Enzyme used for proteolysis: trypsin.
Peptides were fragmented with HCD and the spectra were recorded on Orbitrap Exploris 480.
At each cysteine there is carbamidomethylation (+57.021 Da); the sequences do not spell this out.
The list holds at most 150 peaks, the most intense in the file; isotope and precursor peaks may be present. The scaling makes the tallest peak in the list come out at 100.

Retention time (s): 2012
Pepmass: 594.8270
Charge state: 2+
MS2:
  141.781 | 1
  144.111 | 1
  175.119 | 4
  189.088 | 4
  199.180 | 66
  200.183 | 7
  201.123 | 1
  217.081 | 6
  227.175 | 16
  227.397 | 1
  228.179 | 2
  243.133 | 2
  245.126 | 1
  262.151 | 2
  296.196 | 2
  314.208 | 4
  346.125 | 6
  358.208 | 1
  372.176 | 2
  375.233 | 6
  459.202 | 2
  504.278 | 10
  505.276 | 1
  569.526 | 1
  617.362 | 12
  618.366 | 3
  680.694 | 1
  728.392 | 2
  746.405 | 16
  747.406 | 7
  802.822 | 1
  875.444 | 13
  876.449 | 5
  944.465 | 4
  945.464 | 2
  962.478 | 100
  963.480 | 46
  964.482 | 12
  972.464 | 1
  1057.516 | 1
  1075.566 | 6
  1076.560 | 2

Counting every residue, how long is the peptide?
Length: 10 residues.

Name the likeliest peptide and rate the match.
LISEEIELSR - confident

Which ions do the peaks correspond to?
- y_1, 175.119
- internal-SE-CO, 189.088
- a_2, 199.180
- a_2 isotope, 200.183
- internal-IS, 201.123
- internal-SE, 217.081
- b_2, 227.175
- b_2 isotope, 228.179
- internal-EI, 243.133
- y_2-NH3, 245.126
- y_2, 262.151
- b_3-H2O, 296.196
- b_3, 314.208
- internal-SEE, 346.125
- y_3-NH3, 358.208
- internal-EEI, 372.176
- y_3, 375.233
- y_4, 504.278
- y_5, 617.362
- y_5 isotope, 618.366
- y_6-H2O, 728.392
- y_6, 746.405
- y_6 isotope, 747.406
- y_7, 875.444
- y_7 isotope, 876.449
- y_8-H2O, 944.465
- y_8-H2O isotope, 945.464
- y_8, 962.478
- y_8 isotope, 963.480
- y_8 2nd isotope, 964.482
- y_9, 1075.566
- y_9 isotope, 1076.560

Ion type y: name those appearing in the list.
y1, y2, y3, y4, y5, y6, y7, y8 and y9.

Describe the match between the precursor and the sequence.
Theoretical m/z = 594.8272, thus error = -0.3 ppm.

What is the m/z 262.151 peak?
For m/z 262.151, the assignment is y_2: the last 2 residues (SR), charge 1+.